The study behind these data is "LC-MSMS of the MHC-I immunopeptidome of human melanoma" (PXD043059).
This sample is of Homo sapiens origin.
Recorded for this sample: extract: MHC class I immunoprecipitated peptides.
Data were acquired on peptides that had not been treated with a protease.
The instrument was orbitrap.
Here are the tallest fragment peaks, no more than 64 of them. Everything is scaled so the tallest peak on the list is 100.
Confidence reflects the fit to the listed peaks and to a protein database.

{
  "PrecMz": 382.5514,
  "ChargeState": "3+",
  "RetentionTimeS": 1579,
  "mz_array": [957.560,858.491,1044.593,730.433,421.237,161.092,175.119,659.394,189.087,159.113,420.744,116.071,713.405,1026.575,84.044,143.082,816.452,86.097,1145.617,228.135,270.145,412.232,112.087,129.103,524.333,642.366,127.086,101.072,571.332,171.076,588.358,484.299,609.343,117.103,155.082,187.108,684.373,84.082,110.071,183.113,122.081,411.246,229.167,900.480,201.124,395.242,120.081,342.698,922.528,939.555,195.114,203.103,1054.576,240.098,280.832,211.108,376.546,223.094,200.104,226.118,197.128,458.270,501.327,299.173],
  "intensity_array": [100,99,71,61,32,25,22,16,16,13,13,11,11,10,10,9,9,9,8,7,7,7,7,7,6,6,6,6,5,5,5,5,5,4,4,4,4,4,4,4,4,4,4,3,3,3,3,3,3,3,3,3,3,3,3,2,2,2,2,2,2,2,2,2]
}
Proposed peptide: TSVQAASGIRR
Estimated confidence: 0.99
PTMs: none; Theoretical neutral mass: 1144.6313 Da; Bond coverage: 8 of 10; Protein match: Lipopolysaccharide-responsive and beige-like anchor protein (LRBA, P50851); Residues: 953-963; Stretches of unproven order: G8-R10
Explained peaks: 175.119 is y1+, 501.327 is y4+, 588.358 is y5+, 659.394 is y6+, 730.433 is y7+, 858.491 is y8+, 957.560 is y9+, 1044.593 is y10+, 189.087 is b2+, 484.299 is y4-NH3+, 571.332 is y5-NH3+, 642.366 is y6-NH3+, 713.405 is y7-NH3+, 420.744 is y8-H2O++, 421.237 is y8-NH3++, 939.555 is y9-H2O+, 1026.575 is y10-H2O+, 171.076 is b2-H2O+, 270.145 is b3-H2O+, 161.092 is a2+, 376.546 is parent-H2O+++, 143.082 is internal AA, 159.113 is internal SV-CO, 187.108 is internal SV, 200.104 is internal QA, 228.135 is internal VQ, 299.173 is internal VQA, 84.044 is imm. Q-NH3, 86.097 is imm. L/I, 101.072 is imm. Q, 112.087 is imm. R-NH3